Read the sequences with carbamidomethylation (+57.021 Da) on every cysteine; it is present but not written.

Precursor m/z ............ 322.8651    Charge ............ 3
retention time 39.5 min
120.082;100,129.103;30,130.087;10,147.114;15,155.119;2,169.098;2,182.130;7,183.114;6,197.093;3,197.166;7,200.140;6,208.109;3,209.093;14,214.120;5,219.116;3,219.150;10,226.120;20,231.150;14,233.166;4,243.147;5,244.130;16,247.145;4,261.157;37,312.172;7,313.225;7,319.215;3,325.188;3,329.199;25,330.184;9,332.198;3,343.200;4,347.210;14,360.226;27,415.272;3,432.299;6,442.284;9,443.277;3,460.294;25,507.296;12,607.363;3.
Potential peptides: {"KAFLFVNK": "very high, 99%"}
Mods: none; Molecular formula: C48H75N11O10; Calculated monoisotopic mass: 965.5698 Da; Share of listed intensity explained: 81%; Protein: Spartin (SPART, Q8N0X7); Position in protein: 22-29; Residues the ladder does not order: K1-A2
Assignments: imm F (120.082) | y2 (261.157) | y1-18 (129.103) | y3 (360.226) | b3-18 (329.199) | b4 (460.294) | y2-17 (244.130) | y1 (147.114) | b3 (347.210) | y4 (507.296) | int FV-28 (219.150) | y1-17 (130.087) | b4-18 (442.284) | b3-17 (330.184) | b2-18 (182.130) | b2 (200.140) | b2-17 (183.114) | a4 (432.299) | y2-18 (243.147) | int VN (214.120) | int FV (247.145) | y3-17 (343.200) | a3 (319.215) | int AF (219.116) | b5 (607.363) | int AFL (332.198)

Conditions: Biological source: Homo sapiens. Digest: trypsin. Fragmentation = HCD.